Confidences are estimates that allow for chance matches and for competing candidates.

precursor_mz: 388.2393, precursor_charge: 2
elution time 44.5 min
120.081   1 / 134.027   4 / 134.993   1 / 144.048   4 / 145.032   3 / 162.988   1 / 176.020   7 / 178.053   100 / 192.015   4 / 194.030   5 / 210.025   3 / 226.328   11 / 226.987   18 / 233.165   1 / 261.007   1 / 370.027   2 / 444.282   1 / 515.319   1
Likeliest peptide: LFAPSIK
Chance of being right: 90%
Mods: none
Formula: C38H62N8O9
Calculated mass: 774.4640 Da
Precursor mass error: +0.1 ppm
Share of listed intensity explained: 3%
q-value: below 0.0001
Neutral mass: 774.464 Da
Peak labels: 444.282 = y4; 515.319 = y5; 233.165 = a2; 120.081 = immonium F

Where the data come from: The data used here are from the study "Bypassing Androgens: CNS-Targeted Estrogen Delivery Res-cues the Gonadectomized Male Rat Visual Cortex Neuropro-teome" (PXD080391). The sample was obtained from Rattus norvegicus. Sample conditions: strain: Brown Norway; material: visual cortex; treatment: orchiectomy. Protease used: trypsin. Spectra from Orbitrap Exploris 480.